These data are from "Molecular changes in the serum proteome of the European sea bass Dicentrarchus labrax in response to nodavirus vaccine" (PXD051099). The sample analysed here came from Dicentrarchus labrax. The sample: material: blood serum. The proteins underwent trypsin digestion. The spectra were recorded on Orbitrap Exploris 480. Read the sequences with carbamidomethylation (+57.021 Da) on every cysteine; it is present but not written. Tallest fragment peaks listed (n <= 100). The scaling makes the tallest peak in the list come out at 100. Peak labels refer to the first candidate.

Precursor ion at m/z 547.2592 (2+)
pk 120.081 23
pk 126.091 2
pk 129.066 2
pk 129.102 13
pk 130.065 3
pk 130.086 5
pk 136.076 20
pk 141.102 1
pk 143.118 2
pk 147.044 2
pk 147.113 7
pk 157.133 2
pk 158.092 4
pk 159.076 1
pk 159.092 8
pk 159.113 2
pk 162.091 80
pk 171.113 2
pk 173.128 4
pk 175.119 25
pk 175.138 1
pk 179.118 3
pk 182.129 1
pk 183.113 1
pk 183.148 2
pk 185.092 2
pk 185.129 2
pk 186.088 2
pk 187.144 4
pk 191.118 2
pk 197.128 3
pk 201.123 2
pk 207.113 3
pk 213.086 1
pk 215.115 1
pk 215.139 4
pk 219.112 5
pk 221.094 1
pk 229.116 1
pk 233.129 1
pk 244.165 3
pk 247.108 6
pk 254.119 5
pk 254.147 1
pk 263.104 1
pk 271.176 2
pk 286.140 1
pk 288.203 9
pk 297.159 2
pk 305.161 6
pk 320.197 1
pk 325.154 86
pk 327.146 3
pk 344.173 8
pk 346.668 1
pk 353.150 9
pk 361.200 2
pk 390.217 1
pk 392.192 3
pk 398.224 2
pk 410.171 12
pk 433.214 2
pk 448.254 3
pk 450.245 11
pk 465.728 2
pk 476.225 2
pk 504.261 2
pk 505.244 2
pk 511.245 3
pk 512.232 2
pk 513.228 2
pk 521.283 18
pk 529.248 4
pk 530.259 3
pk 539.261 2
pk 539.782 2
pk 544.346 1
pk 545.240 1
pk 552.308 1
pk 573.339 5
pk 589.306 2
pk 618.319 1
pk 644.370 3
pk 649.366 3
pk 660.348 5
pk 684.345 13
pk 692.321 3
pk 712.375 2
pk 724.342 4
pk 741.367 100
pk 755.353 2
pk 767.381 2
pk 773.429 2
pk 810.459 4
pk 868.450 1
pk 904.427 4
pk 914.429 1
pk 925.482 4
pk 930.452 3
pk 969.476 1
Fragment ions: 175.119 [y1 +R]; 450.245 [y4 +GAF]; 521.283 [y5 +A]; 684.345 [y6 +Y]; 741.367 [y7 +G]; 904.427 [y8 +Y]; 353.150 [b2 +[Delta:H(2)C(2)]-YY]; 410.171 [b3 +G]; 158.092 [y1-NH3]; 305.161 [y2-NH3]; 504.261 [y5-NH3]; 724.342 [y7-NH3]; 162.091 [a1]; 325.154 [a2]; 129.066 [int(AG)]; 191.118 [int(AF-CO)]; 219.112 [int(AF)]; 221.094 [int(YG)]; 120.081 [F immonium]; 136.076 [Y immonium]
First choice: [Delta:H(2)C(2)]-YYGYAGAFR 80% / something unlisted 20%